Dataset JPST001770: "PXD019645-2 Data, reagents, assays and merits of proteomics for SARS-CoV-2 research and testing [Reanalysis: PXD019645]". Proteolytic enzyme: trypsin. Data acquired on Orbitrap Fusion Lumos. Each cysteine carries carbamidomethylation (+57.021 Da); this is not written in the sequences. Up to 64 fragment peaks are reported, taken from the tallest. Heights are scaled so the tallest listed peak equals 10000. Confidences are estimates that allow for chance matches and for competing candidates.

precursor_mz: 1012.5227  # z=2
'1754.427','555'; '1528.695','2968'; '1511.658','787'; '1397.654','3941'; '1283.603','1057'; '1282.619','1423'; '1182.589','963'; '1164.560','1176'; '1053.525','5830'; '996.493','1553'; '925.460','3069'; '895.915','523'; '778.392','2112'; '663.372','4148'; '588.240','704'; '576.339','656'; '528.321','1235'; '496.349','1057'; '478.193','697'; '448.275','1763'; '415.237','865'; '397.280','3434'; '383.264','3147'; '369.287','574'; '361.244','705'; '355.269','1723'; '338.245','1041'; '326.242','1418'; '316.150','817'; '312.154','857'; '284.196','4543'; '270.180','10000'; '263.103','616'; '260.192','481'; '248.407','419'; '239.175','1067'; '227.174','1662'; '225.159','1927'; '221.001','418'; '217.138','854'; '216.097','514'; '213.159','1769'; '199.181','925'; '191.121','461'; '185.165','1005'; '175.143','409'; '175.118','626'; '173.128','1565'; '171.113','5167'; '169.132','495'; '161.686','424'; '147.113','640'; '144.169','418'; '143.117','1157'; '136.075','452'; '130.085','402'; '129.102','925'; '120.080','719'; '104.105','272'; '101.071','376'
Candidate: VAVLLMDTQGAFDSQSTIK - almost certain, 99%
Mods: none
Calculated monoisotopic mass: 2023.0296 Da
Mass error: +0.6 ppm
Matched intensity: 79%
Bond coverage: 15 of 18
Observed mass: 2023.031 Da
Fragment assignments:
'1754.427','555' unknown; '1528.695','2968' y14; '1511.658','787' y14-17; '1397.654','3941' y13; '1283.603','1057' unknown; '1282.619','1423' y12; '1182.589','963' unknown; '1164.560','1176' y11-17; '1053.525','5830' y10; '996.493','1553' y9; '925.460','3069' y8; '895.915','523' unknown; '778.392','2112' y7; '663.372','4148' y6; '588.240','704' unknown; '576.339','656' y5; '528.321','1235' unknown; '496.349','1057' b5; '478.193','697' internal FDSQ; '448.275','1763' y4; '415.237','865' unknown; '397.280','3434' internal AVLL; '383.264','3147' b4; '369.287','574' unknown; '361.244','705' y3; '355.269','1723' a4; '338.245','1041' unknown; '326.242','1418' internal VLL; '316.150','817' unknown; '312.154','857' unknown; '284.196','4543' internal AVL; '270.180','10000' b3; '263.103','616' internal FD; '260.192','481' unknown; '248.407','419' unknown; '239.175','1067' unknown; '227.174','1662' internal LL; '225.159','1927' unknown; '221.001','418' unknown; '217.138','854' unknown; '216.097','514' internal SQ; '213.159','1769' internal VL; '199.181','925' internal LL-28; '191.121','461' unknown; '185.165','1005' internal VL-28; '175.143','409' unknown; '175.118','626' unknown; '173.128','1565' unknown; '171.113','5167' b2; '169.132','495' unknown; '161.686','424' unknown; '147.113','640' y1; '144.169','418' unknown; '143.117','1157' a2; '136.075','452' unknown; '130.085','402' y1-17; '129.102','925' y1-18; '120.080','719' immonium F; '104.105','272' unknown; '101.071','376' immonium Q